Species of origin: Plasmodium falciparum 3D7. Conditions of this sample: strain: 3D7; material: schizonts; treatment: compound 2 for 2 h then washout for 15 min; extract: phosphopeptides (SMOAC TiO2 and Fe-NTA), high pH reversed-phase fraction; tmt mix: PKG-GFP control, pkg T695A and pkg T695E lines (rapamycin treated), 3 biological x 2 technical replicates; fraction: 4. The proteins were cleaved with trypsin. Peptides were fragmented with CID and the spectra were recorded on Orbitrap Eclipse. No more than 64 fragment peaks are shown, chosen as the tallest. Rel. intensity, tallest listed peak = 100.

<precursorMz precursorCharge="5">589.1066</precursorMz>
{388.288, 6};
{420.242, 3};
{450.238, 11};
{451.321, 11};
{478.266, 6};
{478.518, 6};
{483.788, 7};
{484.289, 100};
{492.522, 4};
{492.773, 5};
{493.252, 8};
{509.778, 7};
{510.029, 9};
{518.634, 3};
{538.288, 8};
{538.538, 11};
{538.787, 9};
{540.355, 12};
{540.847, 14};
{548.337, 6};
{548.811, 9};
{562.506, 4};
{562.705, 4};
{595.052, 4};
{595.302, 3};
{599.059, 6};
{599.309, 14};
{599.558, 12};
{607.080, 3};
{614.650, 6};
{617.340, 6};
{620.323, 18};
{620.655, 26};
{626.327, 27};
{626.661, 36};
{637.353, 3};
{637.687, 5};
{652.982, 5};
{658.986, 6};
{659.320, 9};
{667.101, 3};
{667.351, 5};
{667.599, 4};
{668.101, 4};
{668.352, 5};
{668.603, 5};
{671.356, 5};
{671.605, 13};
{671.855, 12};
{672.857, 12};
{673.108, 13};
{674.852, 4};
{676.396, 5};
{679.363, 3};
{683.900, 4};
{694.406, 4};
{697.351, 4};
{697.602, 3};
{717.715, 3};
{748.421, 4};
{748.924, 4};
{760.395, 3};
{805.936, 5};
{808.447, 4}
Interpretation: (+304.21)-DK(+304.21)DEHDEK(+304.21)GS(+79.97)NENK(+304.21)
Est. probability: 99%
Modifications: a TMTpro tag on the N-terminus, a TMTpro tag on K2, a TMTpro tag on K8, phosphorylation on S10 and a TMTpro tag on K14
Calculated monoisotopic mass: 2940.4972 Da
Mass error: -0.2 ppm
Explained intensity: 36%
Bond coverage: 10 of 13
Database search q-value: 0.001
Protein: Polyadenylate-binding protein-interacting protein 1, putative (PF3D7_1107300, Q8IIS9)
Location: 325-338
Species: Plasmodium falciparum
Observed mass: 2940.497 Da
Fragment assignments: y1 at 451.321, y3 at 694.406, y4 at 808.447, y11(3+) at 658.986, b1 at 420.242, b3(2+) at 484.289, b4(2+) at 548.811, b5(2+) at 617.340, b6(2+) at 674.852, b6(3+) at 450.238, b7(3+) at 493.252, b8(3+) at 637.353, y2-NH3 at 548.337, y3-H2O at 676.396, y7-H3PO4(2+) at 683.900, y8-H3PO4(2+) at 748.421, y9-H3PO4(2+) at 805.936, b8(3+) M+1 at 637.687, y11(3+) M+1 at 659.320, y8-H3PO4(2+) M+1 at 748.924